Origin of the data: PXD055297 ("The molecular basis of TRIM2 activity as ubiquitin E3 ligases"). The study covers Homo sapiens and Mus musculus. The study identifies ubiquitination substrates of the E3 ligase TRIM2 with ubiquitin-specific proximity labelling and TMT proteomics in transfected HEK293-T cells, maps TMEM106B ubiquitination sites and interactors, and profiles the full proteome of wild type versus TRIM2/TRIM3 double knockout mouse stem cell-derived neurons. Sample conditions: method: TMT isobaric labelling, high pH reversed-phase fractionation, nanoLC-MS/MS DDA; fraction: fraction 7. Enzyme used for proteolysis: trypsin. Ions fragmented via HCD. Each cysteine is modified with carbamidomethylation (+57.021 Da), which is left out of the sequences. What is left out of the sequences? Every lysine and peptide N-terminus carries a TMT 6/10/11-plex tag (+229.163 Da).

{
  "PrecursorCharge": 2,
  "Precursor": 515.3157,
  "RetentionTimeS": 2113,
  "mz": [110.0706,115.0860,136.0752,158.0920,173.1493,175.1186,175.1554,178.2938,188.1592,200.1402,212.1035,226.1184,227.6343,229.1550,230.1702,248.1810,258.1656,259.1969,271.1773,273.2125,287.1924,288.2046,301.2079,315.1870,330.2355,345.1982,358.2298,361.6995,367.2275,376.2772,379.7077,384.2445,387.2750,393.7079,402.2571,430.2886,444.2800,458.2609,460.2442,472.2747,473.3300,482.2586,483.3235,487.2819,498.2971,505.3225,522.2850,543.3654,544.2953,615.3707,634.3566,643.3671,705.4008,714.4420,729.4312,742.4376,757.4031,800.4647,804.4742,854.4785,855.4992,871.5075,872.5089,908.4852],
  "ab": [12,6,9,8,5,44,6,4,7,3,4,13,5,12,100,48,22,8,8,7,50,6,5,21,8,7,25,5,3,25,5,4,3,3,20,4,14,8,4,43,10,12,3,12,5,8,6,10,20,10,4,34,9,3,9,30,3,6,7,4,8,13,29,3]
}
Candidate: AGEGVVLR
Conf.: firm, 99%
Modified residues: only the fixed ones; Calculated monoisotopic mass: 1028.6181 Da; Precursor mass error: -1.2 ppm; Share of listed intensity explained: 40%; Bonds covered: 7 of 7; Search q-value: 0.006; Organism: Mus musculus; Measured neutral mass: 1028.617 Da
Fragment assignments:
158.0920 y(1)-NH3
175.1186 y(1)
230.1702 whole tag
271.1773 y(2)-NH3
273.2125 a(1)
288.2046 y(2)
301.2079 b(1)
330.2355 a(2)
358.2298 b(2)
387.2750 y(3)
487.2819 b(3)
543.3654 y(5)
544.2953 b(4)
615.3707 a(5)
643.3671 b(5)
714.4420 a(6)
729.4312 y(7)
742.4376 b(6)